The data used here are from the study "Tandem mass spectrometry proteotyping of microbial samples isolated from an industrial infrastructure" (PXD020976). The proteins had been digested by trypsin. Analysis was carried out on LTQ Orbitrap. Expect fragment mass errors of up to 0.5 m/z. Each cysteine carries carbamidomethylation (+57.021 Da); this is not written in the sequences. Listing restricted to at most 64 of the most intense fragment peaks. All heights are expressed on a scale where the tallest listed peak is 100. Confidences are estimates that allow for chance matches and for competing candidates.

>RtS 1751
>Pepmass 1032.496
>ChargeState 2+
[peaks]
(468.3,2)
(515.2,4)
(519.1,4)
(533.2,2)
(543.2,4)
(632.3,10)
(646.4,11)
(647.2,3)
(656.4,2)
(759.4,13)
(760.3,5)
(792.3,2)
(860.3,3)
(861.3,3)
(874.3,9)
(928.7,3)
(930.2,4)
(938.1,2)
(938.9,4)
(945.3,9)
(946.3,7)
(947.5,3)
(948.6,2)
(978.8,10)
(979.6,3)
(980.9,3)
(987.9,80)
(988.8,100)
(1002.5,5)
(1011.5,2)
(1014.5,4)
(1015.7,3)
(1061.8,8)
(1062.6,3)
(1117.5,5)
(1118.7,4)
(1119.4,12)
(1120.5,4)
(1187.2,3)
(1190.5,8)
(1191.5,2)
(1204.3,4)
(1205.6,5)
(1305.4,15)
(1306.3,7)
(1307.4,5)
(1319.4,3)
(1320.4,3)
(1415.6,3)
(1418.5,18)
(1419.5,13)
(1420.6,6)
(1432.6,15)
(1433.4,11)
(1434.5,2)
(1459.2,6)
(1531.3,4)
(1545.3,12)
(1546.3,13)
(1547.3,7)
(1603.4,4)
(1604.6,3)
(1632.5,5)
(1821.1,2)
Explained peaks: 515.2 b5-H2O, 519.1 y5, 533.2 b5, 632.3 y6, 646.4 b6, 759.4 b7, 760.3 b7 iso1, 860.3 y8, 874.3 b8, 945.3 b9, 1002.5 b10, 1117.5 b11, 1118.7 b11 iso1, 1119.4 y11, 1120.5 y11 iso1, 1190.5 y12, 1191.5 y12 iso1, 1204.3 b12, 1305.4 y13, 1306.3 y13 iso1, 1319.4 b13, 1320.4 b13 iso1, 1418.5 y14, 1419.5 y14 iso1, 1432.6 b14, 1433.4 b14 iso1
Possible sequences: {"CSTLAILDAGDSDILSDQVA": "99%"}
Modified residues: only the fixed ones
Matched intensity: 37%
Cleavages seen: 11 of 19
Observed mass: 2062.977 Da